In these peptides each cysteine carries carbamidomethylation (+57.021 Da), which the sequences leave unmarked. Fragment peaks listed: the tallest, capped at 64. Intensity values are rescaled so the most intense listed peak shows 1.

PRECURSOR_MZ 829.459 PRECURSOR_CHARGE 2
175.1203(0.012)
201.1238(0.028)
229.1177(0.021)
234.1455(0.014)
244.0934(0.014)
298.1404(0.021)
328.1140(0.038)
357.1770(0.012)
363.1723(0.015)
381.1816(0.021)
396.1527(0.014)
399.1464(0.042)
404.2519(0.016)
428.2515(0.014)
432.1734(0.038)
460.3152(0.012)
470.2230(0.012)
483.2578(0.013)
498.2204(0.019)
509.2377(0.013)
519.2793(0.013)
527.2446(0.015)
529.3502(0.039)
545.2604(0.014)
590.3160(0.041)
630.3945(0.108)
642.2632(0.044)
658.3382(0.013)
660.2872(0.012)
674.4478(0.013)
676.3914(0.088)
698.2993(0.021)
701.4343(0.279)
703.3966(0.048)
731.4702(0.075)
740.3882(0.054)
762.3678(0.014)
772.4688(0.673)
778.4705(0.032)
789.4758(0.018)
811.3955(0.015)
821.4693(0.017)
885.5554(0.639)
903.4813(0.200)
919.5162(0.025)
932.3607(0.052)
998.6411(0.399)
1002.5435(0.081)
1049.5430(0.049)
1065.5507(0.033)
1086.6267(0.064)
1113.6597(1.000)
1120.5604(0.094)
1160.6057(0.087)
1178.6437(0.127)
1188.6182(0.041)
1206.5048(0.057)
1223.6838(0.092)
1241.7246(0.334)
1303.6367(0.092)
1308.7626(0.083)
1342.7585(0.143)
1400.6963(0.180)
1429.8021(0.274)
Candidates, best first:
1. EVSTQDLLAATALVAR - secure
Formula: C71H124N20O25
Calculated monoisotopic mass: 1656.9046 Da
Backbone bonds with an ion: 11 of 15
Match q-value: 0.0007
Taxon: Toxoplasma gondii
Observed mass: 1656.903 Da
Annotation: y1+ 175.12, a2+ 201.12, b2+ 229.12, int(QD) 244.09, b3-H2O+ 298.14, int(QDL) 357.18, int(STQD) 432.17, b5-H2O+ 527.24, y5+ 529.35, b5+ 545.26, y6+ 630.39, b6+ 660.29, y7+ 701.43, y8+ 772.47, y9+ 885.56, y10+ 998.64, y11+ 1113.66, y12+ 1241.72, y13+ 1342.76, y14+ 1429.80

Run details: Organisms in this study: Homo sapiens and Toxoplasma gondii RH. Recorded for this sample: strain: RH AP2XII-1 mAID / AP2XI-2 mAID; material: infected human foreskin fibroblast cells; genotype: AP2XII-1 and AP2XI-2 conditional double knockdown (auxin-inducible degron); treatment: indole-3-acetic acid (AP2 depletion); time: 48 h; medium: DMEM with 10% fetal bovine serum. Protease for the digest: trypsin. MS instrument: Q Exactive HF.